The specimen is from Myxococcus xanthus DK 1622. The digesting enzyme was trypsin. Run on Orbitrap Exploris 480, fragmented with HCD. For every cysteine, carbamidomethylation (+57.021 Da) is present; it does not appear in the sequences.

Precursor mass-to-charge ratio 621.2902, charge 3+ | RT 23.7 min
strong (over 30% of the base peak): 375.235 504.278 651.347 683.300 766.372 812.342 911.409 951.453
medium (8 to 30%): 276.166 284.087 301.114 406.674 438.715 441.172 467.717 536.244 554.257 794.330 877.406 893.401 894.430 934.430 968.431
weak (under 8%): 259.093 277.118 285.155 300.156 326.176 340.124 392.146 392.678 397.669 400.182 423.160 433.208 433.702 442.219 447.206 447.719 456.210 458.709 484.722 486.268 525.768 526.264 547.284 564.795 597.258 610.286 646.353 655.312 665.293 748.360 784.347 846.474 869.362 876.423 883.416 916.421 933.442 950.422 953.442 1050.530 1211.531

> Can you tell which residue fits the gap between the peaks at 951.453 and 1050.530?
A difference of 99.077 is observed; it matches valine (V), residue mass 99.068.

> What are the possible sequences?
SDHTLEEVGQDFEVTR
Confidence: confident, 99%
Close rivals: none close

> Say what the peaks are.
259.093,int(EE)
276.166,y2
277.118,int(FE)
285.155,int(VGQ)
301.114,int(GQD)
326.176,y5²⁺
340.124,b3
375.235,y3
392.146,int(DFE)
397.669,b7-H2O²⁺
400.182,int(VGQD)
406.674,b7²⁺
423.160,b4-H2O
438.715,y7-H2O²⁺
441.172,b4
447.206,b8-H2O²⁺
447.719,y7²⁺
456.210,b8²⁺
467.717,y8-NH3²⁺
484.722,b9²⁺
486.268,y4-H2O
504.278,y4
525.768,y9²⁺
526.264,a5
536.244,b5-H2O
554.257,b5
597.258,b11-H2O²⁺
651.347,y5
665.293,b6-H2O
683.300,b6
748.360,y6-H2O
766.372,y6
784.347,a7
794.330,b7-H2O
812.342,b7
876.423,y7-H2O
877.406,y7-NH3
883.416,a8
893.401,b8-H2O
894.430,y7
911.409,b8
933.442,y8-H2O
934.430,y8-NH3
950.422,b9-H2O
951.453,y8
968.431,b9
1050.530,y9

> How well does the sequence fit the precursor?
The calculated m/z comes out at 621.2903, for an error of -0.1 ppm.

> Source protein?
RNA polymerase sigma factor RpoD (rpoD, P17531), residues 664 to 679; it is shared, with other genes numbering 1.

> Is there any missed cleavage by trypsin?
None present.

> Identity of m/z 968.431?
The peak at m/z 968.431 is b9: the first 9 residues (SDHTLEEVG), charge 1+.